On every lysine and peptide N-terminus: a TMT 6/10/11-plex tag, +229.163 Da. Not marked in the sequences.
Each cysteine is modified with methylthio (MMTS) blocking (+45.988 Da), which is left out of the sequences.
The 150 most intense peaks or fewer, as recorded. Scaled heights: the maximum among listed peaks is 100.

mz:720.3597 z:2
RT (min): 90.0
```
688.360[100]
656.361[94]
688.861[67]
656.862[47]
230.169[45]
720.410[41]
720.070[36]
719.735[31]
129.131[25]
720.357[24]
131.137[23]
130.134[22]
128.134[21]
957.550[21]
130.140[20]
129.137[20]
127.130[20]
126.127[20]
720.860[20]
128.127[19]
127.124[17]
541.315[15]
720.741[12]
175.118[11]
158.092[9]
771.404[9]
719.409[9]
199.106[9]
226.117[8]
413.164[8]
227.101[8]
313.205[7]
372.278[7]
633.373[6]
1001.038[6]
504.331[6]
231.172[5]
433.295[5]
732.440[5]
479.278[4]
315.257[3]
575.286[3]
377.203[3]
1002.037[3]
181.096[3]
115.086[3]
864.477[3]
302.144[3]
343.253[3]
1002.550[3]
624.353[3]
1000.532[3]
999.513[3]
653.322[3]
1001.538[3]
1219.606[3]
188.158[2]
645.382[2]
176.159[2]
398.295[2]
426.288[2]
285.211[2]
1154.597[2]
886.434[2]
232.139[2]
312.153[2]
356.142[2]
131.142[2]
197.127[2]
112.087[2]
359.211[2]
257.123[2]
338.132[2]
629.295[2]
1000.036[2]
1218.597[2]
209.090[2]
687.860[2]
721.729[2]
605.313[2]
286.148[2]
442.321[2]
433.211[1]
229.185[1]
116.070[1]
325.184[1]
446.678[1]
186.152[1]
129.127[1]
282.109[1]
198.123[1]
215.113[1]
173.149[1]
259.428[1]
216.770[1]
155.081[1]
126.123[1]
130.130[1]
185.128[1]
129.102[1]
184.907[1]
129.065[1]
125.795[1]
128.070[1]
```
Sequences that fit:
  M[Oxidation]IDM[Oxidation]LAANSGR (confidence 0.90)
Modifications: oxidation on M1 and oxidation on M4 | Error: -4.4 ppm | Intensity explained: 54% | Cleavages seen: 6 of 10 | Neutral mass: 1438.705 Da
Peak identities:
- 112.087: immonium R-NH3
- 126.123: tag reporter
- 126.127: tag reporter
- 127.124: tag reporter
- 127.130: tag reporter
- 128.127: tag reporter
- 128.134: tag reporter
- 129.127: tag reporter
- 129.131: tag reporter
- 129.137: tag reporter
- 130.130: tag reporter
- 130.134: tag reporter
- 130.140: tag reporter
- 131.137: tag reporter
- 131.142: tag reporter
- 158.092: y1-NH3
- 175.118: y1
- 215.113: y2-NH3
- 230.169: whole tag
- 231.172: whole tag 13C
- 232.139: y2
- 302.144: y3-NH3
- 377.203: b1
- 426.288: b2-CH4SO
- 433.211: y4
- 541.315: b3-CH4SO
- 575.286: y6
- 605.313: b3
- 688.360: precursor-CH4SO 2+
- 688.861: precursor-CH4SO 2+ 13C
- 720.357: precursor 2+
- 720.860: precursor 2+ 13C
- 771.404: y8-CH4SO
- 886.434: y9-CH4SO
- 999.513: y10-CH4SO

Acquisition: Species in the dataset: Mus musculus and Rattus norvegicus. The sample was digested using trypsin. Acquisition instrument: Q Exactive HF.